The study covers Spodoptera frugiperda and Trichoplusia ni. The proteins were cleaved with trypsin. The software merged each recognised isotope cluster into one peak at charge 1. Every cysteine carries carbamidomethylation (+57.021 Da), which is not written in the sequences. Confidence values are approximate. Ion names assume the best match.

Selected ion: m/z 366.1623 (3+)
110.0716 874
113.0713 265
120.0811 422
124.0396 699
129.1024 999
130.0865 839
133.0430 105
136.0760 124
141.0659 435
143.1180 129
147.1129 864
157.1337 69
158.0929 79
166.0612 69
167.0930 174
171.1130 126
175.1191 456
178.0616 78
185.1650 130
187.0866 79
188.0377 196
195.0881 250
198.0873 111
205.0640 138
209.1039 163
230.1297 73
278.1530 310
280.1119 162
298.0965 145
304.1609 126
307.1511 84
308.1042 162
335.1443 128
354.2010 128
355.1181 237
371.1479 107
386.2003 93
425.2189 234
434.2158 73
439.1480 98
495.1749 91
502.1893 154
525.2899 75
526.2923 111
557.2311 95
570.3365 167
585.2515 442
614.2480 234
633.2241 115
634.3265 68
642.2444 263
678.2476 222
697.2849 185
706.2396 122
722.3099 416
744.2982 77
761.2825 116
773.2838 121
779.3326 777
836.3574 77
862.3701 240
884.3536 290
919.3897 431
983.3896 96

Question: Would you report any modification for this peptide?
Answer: Yes, the following: oxidation on M3.

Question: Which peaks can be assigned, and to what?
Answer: 110.0716: H immonium | 120.0811: F immonium | 129.1024: y1-H2O | 130.0865: y1-NH3 | 133.0430: C(cam) immonium | 143.1180: a2 | 147.1129: y1 | 171.1130: b2 | 278.1530: y2 | 355.1181: GHC internal | 425.2189: y3 | 439.1480: CFM internal | 502.1893: GHCF internal | 585.2515: y4 | 722.3099: y5 | 779.3326: y6 | 862.3701: y7-CH4SO | 919.3897: y8-CH4SO | 983.3896: y8

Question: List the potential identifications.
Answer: LGM[Oxidation]GHCFMK
Conf.: 99%

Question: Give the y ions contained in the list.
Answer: y1, y2, y3, y4, y5, y6 and y8.

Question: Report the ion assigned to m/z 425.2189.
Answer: The peak at m/z 425.2189 is the ion y3, which here means the last 3 residues (FMK), charge 1+.

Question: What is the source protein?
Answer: RNA polymerase-associated protein CTR9 homolog (LOC118276253, A0A9R0DES7, Spodoptera frugiperda), residues 199 to 207; it is shared, with other genes numbering 2.